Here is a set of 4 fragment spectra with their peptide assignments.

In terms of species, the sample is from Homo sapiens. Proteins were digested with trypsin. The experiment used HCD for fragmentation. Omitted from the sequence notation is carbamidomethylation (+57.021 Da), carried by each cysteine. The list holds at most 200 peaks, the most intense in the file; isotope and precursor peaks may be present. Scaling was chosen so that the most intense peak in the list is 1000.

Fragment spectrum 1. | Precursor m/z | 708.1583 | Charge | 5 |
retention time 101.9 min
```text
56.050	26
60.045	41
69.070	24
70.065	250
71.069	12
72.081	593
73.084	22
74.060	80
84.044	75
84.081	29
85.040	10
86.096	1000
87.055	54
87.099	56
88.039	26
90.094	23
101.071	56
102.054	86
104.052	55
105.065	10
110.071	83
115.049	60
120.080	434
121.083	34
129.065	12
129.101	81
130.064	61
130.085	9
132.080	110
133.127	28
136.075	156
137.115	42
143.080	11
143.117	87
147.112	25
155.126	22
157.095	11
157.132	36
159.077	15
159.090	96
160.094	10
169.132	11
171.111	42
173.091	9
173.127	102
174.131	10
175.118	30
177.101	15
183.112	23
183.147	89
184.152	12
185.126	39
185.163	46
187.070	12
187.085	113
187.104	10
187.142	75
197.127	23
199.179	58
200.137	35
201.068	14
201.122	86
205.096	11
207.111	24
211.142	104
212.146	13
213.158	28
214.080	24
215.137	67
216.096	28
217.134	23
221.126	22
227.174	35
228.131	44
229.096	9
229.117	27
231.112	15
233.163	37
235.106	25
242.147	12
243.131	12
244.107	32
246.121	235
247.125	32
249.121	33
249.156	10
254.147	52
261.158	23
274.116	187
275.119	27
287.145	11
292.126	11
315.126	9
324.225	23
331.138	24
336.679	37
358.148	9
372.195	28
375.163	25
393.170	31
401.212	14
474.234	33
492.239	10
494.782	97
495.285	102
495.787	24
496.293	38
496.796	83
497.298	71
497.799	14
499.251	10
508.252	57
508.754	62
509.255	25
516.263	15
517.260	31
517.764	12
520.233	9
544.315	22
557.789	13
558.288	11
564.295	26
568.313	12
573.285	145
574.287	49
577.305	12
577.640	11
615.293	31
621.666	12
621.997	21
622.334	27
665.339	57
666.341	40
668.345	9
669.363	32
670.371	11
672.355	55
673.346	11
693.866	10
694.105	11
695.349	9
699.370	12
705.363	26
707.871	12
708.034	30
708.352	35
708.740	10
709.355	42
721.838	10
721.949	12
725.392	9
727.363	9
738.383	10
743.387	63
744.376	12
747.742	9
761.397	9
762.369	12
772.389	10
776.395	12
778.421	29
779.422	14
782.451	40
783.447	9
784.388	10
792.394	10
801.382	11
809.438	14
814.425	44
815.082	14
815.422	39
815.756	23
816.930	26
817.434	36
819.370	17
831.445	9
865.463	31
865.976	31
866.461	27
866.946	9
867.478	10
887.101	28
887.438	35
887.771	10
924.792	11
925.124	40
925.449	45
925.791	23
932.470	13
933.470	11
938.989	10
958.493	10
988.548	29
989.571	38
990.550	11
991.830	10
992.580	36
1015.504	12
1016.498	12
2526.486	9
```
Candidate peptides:
1. SWGSFTVLDNSAWYQKQHLVDFLAAVGGHFR 0.90
Monoisotopic mass: 3535.7426 Da
Marked peaks: 175.118 [y1]; 516.263 [y4]; 573.285 [y5]; 287.145 [y5(2+)]; 672.355 [y6]; 336.679 [y6(2+)]; 743.387 [y7]; 372.195 [y7(2+)]; 814.425 [y8]; 887.101 [y23(3+)]; 924.792 [y24(3+)]; 274.116 [b2]; 331.138 [b3]; 761.397 [y14-NH3(2+)]; 60.045 [a1]; 246.121 [a2]; 115.049 [internal-GG]; 129.101 [internal-VG-CO]; 143.080 [internal-AA]; 143.117 [internal-AV-CO]; 157.095 [internal-VG]; 157.132 [internal-LA-CO]; 159.077 [internal-SA]; 171.111 [internal-AV]; 173.127 [internal-TV-CO]; 183.112 [internal-TV-H2O]; 185.126 [internal-LA]; 185.163 [internal-VL-CO]; 201.122 [internal-TV]; 207.111 [internal-SF-CO]; 213.158 [internal-VL]; 221.126 [internal-FT-CO]; 228.131 [internal-AVG]; 229.117 [internal-LD]; 231.112 [internal-FT-H2O]; 233.163 [internal-FL-CO]; 235.106 [internal-SF]; 242.147 [internal-AAV]; 244.107 [internal-WG]; 249.121 [internal-FT]; 261.158 [internal-FL]; 292.126 [internal-YQ]; 72.081 [imm V]; 74.060 [imm T]; 84.044 [imm Q-NH3]; 84.081 [imm K-NH3]; 86.096 [imm L/I]; 87.055 [imm N]; 88.039 [imm D]; 101.071 [imm Q]; 110.071 [imm H]; 120.080 [imm F]; 136.075 [imm Y]; 159.090 [imm W]; 73.084 [imm V+i]; 87.099 [imm L/I+i]; 121.083 [imm F+i]; 160.094 [imm W+i]; 174.131 [internal-TV-CO+i]; 247.125 [a2+i]; 275.119 [b2+i]; 574.287 [y5+i]; 815.422 [y8+i]; 887.438 [y23(3+)+i]; 887.771 [y23(3+)+2i]

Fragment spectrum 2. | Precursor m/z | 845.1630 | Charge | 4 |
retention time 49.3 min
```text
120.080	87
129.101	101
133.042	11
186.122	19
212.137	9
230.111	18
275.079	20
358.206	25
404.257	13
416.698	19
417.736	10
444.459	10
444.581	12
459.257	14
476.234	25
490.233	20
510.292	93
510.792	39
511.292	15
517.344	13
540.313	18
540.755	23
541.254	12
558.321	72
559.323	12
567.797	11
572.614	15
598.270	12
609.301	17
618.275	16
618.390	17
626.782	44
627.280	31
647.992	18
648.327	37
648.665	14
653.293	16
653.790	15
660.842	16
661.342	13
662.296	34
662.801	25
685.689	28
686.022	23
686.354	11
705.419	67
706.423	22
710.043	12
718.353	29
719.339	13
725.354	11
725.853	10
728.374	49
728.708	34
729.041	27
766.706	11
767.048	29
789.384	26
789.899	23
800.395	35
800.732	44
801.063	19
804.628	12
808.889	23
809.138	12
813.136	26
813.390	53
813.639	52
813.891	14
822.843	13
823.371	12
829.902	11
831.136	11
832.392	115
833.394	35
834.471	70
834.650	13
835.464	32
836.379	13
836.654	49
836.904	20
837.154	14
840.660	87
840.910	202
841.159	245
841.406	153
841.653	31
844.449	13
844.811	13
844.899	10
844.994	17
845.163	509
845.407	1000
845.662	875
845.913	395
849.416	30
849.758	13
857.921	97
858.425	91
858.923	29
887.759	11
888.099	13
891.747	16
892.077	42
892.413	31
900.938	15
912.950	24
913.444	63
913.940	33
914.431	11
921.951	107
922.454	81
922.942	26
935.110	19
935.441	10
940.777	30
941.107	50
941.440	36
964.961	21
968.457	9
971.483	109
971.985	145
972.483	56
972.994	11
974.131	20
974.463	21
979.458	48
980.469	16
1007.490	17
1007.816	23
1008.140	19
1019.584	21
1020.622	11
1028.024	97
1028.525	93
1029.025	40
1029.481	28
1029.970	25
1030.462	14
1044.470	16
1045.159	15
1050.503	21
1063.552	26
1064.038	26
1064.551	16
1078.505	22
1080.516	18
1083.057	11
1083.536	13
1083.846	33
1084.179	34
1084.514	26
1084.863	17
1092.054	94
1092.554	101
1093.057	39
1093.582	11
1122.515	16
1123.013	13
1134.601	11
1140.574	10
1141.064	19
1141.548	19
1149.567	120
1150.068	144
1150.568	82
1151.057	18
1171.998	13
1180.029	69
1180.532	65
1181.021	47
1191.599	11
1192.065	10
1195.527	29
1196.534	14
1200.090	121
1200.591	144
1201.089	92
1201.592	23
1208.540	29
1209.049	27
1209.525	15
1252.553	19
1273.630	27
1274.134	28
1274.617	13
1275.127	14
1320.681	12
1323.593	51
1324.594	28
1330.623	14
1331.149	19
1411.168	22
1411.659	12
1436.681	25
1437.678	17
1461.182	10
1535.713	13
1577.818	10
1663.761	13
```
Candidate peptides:
1. KTQTVCNFTDGALVQHQEWDGKESTITRK 0.99
Monoisotopic mass: 3376.6470 Da
Marked peaks: 404.257 [y3]; 517.344 [y4]; 618.390 [y5]; 705.419 [y6]; 834.471 [y7]; 417.736 [y7(2+)]; 1019.584 [y9]; 510.292 [y9(2+)]; 1134.601 [y10]; 567.797 [y10(2+)]; 1320.681 [y11]; 660.842 [y11(2+)]; 725.354 [y12(2+)]; 789.384 [y13(2+)]; 857.921 [y14(2+)]; 921.951 [y15(2+)]; 971.483 [y16(2+)]; 647.992 [y16(3+)]; 1028.024 [y17(2+)]; 685.689 [y17(3+)]; 1063.552 [y18(2+)]; 1092.054 [y19(2+)]; 728.374 [y19(3+)]; 1149.567 [y20(2+)]; 766.706 [y20(3+)]; 1200.090 [y21(2+)]; 800.395 [y21(3+)]; 1273.630 [y22(2+)]; 849.416 [y22(3+)]; 1330.623 [y23(2+)]; 940.777 [y24(3+)]; 1007.490 [y26(3+)]; 1083.846 [y28(3+)]; 813.136 [y28(4+)]; 358.206 [b3]; 459.257 [b4]; 558.321 [b5]; 718.353 [b6]; 832.392 [b7]; 416.698 [b7(2+)]; 979.458 [b8]; 490.233 [b8(2+)]; 1080.516 [b9]; 540.755 [b9(2+)]; 1195.527 [b10]; 598.270 [b10(2+)]; 1252.553 [b11]; 626.782 [b11(2+)]; 1323.593 [b12]; 662.296 [b12(2+)]; 1436.681 [b13]; 1535.713 [b14]; 900.938 [b16(2+)]; 964.961 [b17(2+)]; 1029.481 [b18(2+)]; 1122.515 [b19(2+)]; 1180.029 [b20(2+)]; 1208.540 [b21(2+)]; 891.747 [b23(3+)]; 129.101 [y1-H2O]; 912.950 [y15-H2O(2+)]; 913.444 [y15-NH3(2+)]; 1083.057 [y19-H2O(2+)]; 1083.536 [y19-NH3(2+)]; 1140.574 [y20-H2O(2+)]; 1141.064 [y20-NH3(2+)]; 1191.599 [y21-NH3(2+)]; 212.137 [b2-H2O]; 540.313 [b5-H2O]; 618.275 [b11-NH3(2+)]; 653.293 [b12-H2O(2+)]; 840.660 [p-H2O(4+)]; 840.910 [p-NH3(4+)]; 845.163 [p(4+)]; 186.122 [internal-GK]; 230.111 [internal-TQ]; 275.079 [internal-CN]; 120.080 [imm F]; 133.042 [imm C(cam)]; 510.792 [y9(2+)+i]; 511.292 [y9(2+)+2i]; 541.254 [b9(2+)+i]; 559.323 [b5+i]; 627.280 [b11(2+)+i]; 648.327 [y16(3+)+i]; 648.665 [y16(3+)+2i]; 653.790 [b12-H2O(2+)+i]; 661.342 [y11(2+)+i]; 662.801 [b12(2+)+i]; 686.022 [y17(3+)+i]; 686.354 [y17(3+)+2i]; 706.423 [y6+i]; 725.853 [y12(2+)+i]; 728.708 [y19(3+)+i]; 729.041 [y19(3+)+2i]; 800.732 [y21(3+)+i]; 801.063 [y21(3+)+2i]; 813.390 [y28(4+)+i]; 813.639 [y28(4+)+2i]; 813.891 [y28(4+)+3i]; 833.394 [b7+i]; 841.159 [p-NH3(4+)+i]; 841.406 [p-NH3(4+)+2i]; 841.653 [p-NH3(4+)+3i]; 845.407 [p(4+)+i]; 845.662 [p(4+)+2i]; 845.913 [p(4+)+3i]; 849.758 [y22(3+)+i]; 858.425 [y14(2+)+i]; 858.923 [y14(2+)+2i]; 892.077 [b23(3+)+i]; 892.413 [b23(3+)+2i]; 913.940 [y15-NH3(2+)+i]; 922.454 [y15(2+)+i]; 941.107 [y24(3+)+i]; 941.440 [y24(3+)+2i]; 971.985 [y16(2+)+i]; 972.483 [y16(2+)+2i]; 980.469 [b8+i]; 1007.816 [y26(3+)+i]; 1028.525 [y17(2+)+i]; 1029.025 [y17(2+)+2i]; 1084.179 [y28(3+)+i]; 1084.514 [y28(3+)+2i]; 1092.554 [y19(2+)+i]; 1093.057 [y19(2+)+2i]; 1123.013 [b19(2+)+i]; 1150.068 [y20(2+)+i]; 1150.568 [y20(2+)+2i]; 1180.532 [b20(2+)+i]; 1196.534 [b10+i]; 1200.591 [y21(2+)+i]; 1201.089 [y21(2+)+2i]; 1201.592 [y21(2+)+3i]; 1209.049 [b21(2+)+i]; 1274.134 [y22(2+)+i]; 1324.594 [b12+i]; 1437.678 [b13+i]

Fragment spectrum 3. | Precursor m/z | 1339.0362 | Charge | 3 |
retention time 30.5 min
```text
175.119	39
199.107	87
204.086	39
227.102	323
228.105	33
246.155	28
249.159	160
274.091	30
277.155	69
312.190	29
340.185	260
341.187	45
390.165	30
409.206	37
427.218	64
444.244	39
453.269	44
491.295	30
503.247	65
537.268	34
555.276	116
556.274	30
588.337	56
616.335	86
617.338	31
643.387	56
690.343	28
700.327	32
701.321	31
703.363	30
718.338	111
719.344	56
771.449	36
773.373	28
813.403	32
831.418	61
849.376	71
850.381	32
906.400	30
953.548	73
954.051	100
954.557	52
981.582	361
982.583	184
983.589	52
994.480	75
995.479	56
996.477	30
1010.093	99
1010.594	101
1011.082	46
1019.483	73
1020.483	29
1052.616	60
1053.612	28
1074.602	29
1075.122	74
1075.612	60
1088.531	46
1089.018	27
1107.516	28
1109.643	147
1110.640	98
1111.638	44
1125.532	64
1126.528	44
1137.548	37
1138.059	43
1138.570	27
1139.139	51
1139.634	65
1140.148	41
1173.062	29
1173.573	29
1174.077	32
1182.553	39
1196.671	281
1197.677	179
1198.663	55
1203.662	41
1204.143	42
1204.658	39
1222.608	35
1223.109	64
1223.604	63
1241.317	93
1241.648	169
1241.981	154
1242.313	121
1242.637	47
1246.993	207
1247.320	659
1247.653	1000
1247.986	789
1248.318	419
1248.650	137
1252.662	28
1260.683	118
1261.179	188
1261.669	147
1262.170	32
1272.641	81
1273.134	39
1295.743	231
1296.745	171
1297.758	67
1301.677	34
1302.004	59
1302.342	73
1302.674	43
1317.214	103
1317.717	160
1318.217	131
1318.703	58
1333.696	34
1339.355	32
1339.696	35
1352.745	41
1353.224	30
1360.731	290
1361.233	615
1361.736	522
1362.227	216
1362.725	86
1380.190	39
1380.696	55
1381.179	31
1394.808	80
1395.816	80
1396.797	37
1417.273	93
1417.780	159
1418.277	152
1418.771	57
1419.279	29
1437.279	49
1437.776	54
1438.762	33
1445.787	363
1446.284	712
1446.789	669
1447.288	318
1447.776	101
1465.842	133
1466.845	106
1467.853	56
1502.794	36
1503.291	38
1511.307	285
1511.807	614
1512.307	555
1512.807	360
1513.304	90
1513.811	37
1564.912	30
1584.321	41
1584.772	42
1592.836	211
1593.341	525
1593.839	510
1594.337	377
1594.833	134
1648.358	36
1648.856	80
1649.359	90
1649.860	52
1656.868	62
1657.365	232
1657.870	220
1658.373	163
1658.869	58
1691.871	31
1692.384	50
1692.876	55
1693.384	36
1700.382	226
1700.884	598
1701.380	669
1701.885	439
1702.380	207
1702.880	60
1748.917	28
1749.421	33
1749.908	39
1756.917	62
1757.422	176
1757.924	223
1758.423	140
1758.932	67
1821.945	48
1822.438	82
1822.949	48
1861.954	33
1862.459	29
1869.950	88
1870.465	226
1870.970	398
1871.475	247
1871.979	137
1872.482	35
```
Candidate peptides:
1. LYPELSQYMGLSLNEEEIRANVAVVSGAPLQGQLVAR 0.99
Monoisotopic mass: 4014.0885 Da
Marked peaks: 175.119 [y1]; 246.155 [y2]; 643.387 [y6]; 771.449 [y7]; 981.582 [y9]; 491.295 [y9(2+)]; 1052.616 [y10]; 1109.643 [y11]; 1196.671 [y12]; 1295.743 [y13]; 1394.808 [y14]; 1465.842 [y15]; 1564.912 [y16]; 953.548 [y19(2+)]; 1010.093 [y20(2+)]; 1074.602 [y21(2+)]; 1139.139 [y22(2+)]; 1203.662 [y23(2+)]; 1260.683 [y24(2+)]; 1317.214 [y25(2+)]; 1360.731 [y26(2+)]; 1417.273 [y27(2+)]; 1445.787 [y28(2+)]; 1511.307 [y29(2+)]; 1592.836 [y30(2+)]; 1656.868 [y31(2+)]; 1700.382 [y32(2+)]; 1756.917 [y33(2+)]; 1869.950 [y35(2+)]; 277.155 [b2]; 503.247 [b4]; 616.335 [b5]; 703.363 [b6]; 831.418 [b7]; 994.480 [b8]; 1125.532 [b9]; 1182.553 [b10]; 1437.279 [y28-NH3(2+)]; 1502.794 [y29-NH3(2+)]; 1584.321 [y30-NH3(2+)]; 1648.358 [y31-NH3(2+)]; 1691.871 [y32-NH3(2+)]; 813.403 [b7-H2O]; 1107.516 [b9-H2O]; 249.159 [a2]; 588.337 [a5]; 340.185 [internal-PEL]; 390.165 [internal-YPE]; 427.218 [internal-PELS]; 555.276 [internal-PELSQ]; 718.338 [internal-PELSQY]; 341.187 [internal-PEL+i]; 556.274 [internal-PELSQ+i]; 617.338 [b5+i]; 719.344 [internal-PELSQY+i]; 954.051 [y19(2+)+i]; 954.557 [y19(2+)+2i]; 982.583 [y9+i]; 983.589 [y9+2i]; 995.479 [b8+i]; 996.477 [b8+2i]; 1010.594 [y20(2+)+i]; 1053.612 [y10+i]; 1110.640 [y11+i]; 1111.638 [y11+2i]; 1126.528 [b9+i]; 1139.634 [y22(2+)+i]; 1197.677 [y12+i]; 1261.179 [y24(2+)+i]; 1296.745 [y13+i]; 1297.758 [y13+2i]; 1317.717 [y25(2+)+i]; 1318.217 [y25(2+)+2i]; 1361.233 [y26(2+)+i]; 1361.736 [y26(2+)+2i]; 1362.227 [y26(2+)+3i]; 1395.816 [y14+i]; 1417.780 [y27(2+)+i]; 1418.277 [y27(2+)+2i]; 1418.771 [y27(2+)+3i]; 1437.776 [y28-NH3(2+)+i]; 1446.284 [y28(2+)+i]; 1446.789 [y28(2+)+2i]; 1447.288 [y28(2+)+3i]; 1466.845 [y15+i]; 1467.853 [y15+2i]; 1503.291 [y29-NH3(2+)+i]; 1511.807 [y29(2+)+i]; 1512.307 [y29(2+)+2i]; 1512.807 [y29(2+)+3i]; 1593.341 [y30(2+)+i]; 1593.839 [y30(2+)+2i]; 1594.337 [y30(2+)+3i]; 1648.856 [y31-NH3(2+)+i]; 1649.359 [y31-NH3(2+)+2i]; 1649.860 [y31-NH3(2+)+3i]; 1657.365 [y31(2+)+i]; 1657.870 [y31(2+)+2i]; 1658.373 [y31(2+)+3i]; 1692.384 [y32-NH3(2+)+i]; 1692.876 [y32-NH3(2+)+2i]; 1693.384 [y32-NH3(2+)+3i]; 1700.884 [y32(2+)+i]; 1701.380 [y32(2+)+2i]; 1701.885 [y32(2+)+3i]; 1757.422 [y33(2+)+i]; 1757.924 [y33(2+)+2i]; 1758.423 [y33(2+)+3i]; 1870.465 [y35(2+)+i]; 1870.970 [y35(2+)+2i]; 1871.475 [y35(2+)+3i]

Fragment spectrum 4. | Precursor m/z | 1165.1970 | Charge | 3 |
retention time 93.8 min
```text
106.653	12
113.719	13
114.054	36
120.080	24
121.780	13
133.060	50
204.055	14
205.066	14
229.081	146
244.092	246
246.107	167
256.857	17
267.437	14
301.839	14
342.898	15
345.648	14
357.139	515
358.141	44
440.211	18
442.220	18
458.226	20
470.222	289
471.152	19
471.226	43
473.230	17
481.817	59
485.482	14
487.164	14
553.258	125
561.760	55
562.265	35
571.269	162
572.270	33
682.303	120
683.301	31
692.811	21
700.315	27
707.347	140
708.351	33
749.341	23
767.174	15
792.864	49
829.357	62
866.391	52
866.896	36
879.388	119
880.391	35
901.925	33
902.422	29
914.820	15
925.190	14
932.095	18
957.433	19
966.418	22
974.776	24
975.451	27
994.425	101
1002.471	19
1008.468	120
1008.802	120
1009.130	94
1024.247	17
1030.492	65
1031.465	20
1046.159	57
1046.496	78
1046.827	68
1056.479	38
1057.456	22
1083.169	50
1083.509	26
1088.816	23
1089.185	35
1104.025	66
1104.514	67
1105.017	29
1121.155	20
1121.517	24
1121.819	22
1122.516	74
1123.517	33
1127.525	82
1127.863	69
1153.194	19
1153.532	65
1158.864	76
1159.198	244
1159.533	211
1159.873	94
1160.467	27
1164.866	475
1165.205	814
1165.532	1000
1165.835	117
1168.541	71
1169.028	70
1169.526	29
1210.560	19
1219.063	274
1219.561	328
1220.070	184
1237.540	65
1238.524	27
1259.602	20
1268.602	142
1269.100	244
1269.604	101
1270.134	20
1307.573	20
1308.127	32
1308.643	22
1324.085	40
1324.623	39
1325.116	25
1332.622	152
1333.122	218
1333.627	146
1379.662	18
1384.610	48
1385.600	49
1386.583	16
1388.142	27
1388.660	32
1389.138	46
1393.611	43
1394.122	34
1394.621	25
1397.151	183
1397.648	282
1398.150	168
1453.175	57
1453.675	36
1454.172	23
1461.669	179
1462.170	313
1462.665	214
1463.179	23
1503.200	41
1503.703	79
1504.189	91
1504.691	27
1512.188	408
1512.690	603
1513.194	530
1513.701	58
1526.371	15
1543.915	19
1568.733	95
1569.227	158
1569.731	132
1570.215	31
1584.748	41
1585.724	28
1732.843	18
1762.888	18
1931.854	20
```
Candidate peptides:
1. [+43.0058]-ADQLTEEQVTEFKEAFSLFDKDGDGCITTR 0.99
Monoisotopic mass: 3492.5991 Da
Marked peaks: 707.347 [y6]; 879.388 [y8]; 440.211 [y8(2+)]; 994.425 [y9]; 1122.516 [y10]; 561.760 [y10(2+)]; 1237.540 [y11]; 1384.610 [y12]; 692.811 [y12(2+)]; 749.341 [y13(2+)]; 1584.748 [y14]; 792.864 [y14(2+)]; 866.391 [y15(2+)]; 901.925 [y16(2+)]; 1931.854 [y17]; 1030.492 [y18(2+)]; 1104.025 [y19(2+)]; 1168.541 [y20(2+)]; 1219.063 [y21(2+)]; 1268.602 [y22(2+)]; 1332.622 [y23(2+)]; 1397.151 [y24(2+)]; 1461.669 [y25(2+)]; 1512.188 [y26(2+)]; 1568.733 [y27(2+)]; 1046.159 [y27(3+)]; 1057.456 [b9]; 1308.127 [b22(2+)]; 553.258 [y10-NH3(2+)]; 957.433 [y17-H2O(2+)]; 1210.560 [y21-NH3(2+)]; 1259.602 [y22-H2O(2+)]; 1388.142 [y24-H2O(2+)]; 1453.175 [y25-NH3(2+)]; 1503.200 [y26-H2O(2+)]; 1385.600 [b24-NH3(2+)]; 1159.198 [p-H2O(3+)]; 1165.205 [p(3+)]; 244.092 [internal-DQ]; 458.226 [internal-DQLT]; 120.080 [imm F]; 562.265 [y10(2+)+i]; 708.351 [y6+i]; 866.896 [y15(2+)+i]; 880.391 [y8+i]; 902.422 [y16(2+)+i]; 1046.496 [y27(3+)+i]; 1046.827 [y27(3+)+2i]; 1123.517 [y10+i]; 1159.533 [p-H2O(3+)+i]; 1159.873 [p-H2O(3+)+2i]; 1165.532 [p(3+)+i]; 1219.561 [y21(2+)+i]; 1220.070 [y21(2+)+2i]; 1269.100 [y22(2+)+i]; 1269.604 [y22(2+)+2i]; 1333.122 [y23(2+)+i]; 1333.627 [y23(2+)+2i]; 1397.648 [y24(2+)+i]; 1398.150 [y24(2+)+2i]; 1453.675 [y25-NH3(2+)+i]; 1454.172 [y25-NH3(2+)+2i]; 1462.170 [y25(2+)+i]; 1462.665 [y25(2+)+2i]; 1463.179 [y25(2+)+3i]; 1503.703 [y26-H2O(2+)+i]; 1512.690 [y26(2+)+i]; 1513.194 [y26(2+)+2i]; 1513.701 [y26(2+)+3i]; 1569.227 [y27(2+)+i]; 1569.731 [y27(2+)+2i]